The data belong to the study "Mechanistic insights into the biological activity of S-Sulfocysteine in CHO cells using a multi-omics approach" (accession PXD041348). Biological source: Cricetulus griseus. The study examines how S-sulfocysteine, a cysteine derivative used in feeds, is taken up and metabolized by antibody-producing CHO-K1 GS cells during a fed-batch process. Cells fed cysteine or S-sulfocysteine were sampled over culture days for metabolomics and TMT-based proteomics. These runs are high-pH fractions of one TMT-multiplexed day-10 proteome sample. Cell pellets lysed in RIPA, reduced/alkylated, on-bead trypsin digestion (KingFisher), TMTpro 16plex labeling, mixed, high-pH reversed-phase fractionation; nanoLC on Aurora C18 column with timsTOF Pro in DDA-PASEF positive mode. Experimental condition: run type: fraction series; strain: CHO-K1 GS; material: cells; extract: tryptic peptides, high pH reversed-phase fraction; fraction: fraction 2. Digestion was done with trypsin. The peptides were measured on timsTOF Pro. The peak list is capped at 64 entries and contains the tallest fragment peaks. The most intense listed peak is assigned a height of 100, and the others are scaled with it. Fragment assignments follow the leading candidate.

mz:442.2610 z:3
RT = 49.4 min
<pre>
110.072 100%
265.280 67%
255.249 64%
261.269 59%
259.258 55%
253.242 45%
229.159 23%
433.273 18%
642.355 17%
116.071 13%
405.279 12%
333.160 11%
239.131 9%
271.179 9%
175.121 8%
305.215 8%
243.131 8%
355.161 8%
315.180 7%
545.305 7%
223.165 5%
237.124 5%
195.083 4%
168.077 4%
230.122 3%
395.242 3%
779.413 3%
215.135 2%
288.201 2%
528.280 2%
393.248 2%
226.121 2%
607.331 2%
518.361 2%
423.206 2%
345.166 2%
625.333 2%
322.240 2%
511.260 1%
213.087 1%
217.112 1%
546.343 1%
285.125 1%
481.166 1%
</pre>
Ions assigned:
| m/z | ion |
|---|---|
| 175.121 | y(1) +R |
| 288.201 | y(2) +L |
| 545.305 | y(4) +QE |
| 642.355 | y(5) +P |
| 779.413 | y(6) +H |
| 433.273 | b(1) +[+304.2071]-Q |
| 271.179 | y(2)-NH3 |
| 528.280 | y(4)-NH3 |
| 625.333 | y(5)-NH3 |
| 405.279 | a(1) |
| 518.361 | a(2) |
| 355.161 | int(PQE) |
| 110.072 | Imm-H |
| 305.215 | tag ion |
Match: [+304.2071]-QIHPQELR 90%
Elemental formula: C52[13C]7H98N16[15N]2O16 | Theoretical neutral mass: 1323.7584 Da | Backbone bonds with an ion: 6 of 7 | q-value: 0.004 | From protein: DNA damage-binding protein 1 (Ddb1, A0A9J7FL88) | Species: Cricetulus griseus | Measured neutral mass: 1323.761 Da | Residues the ladder does not order: Q5-E6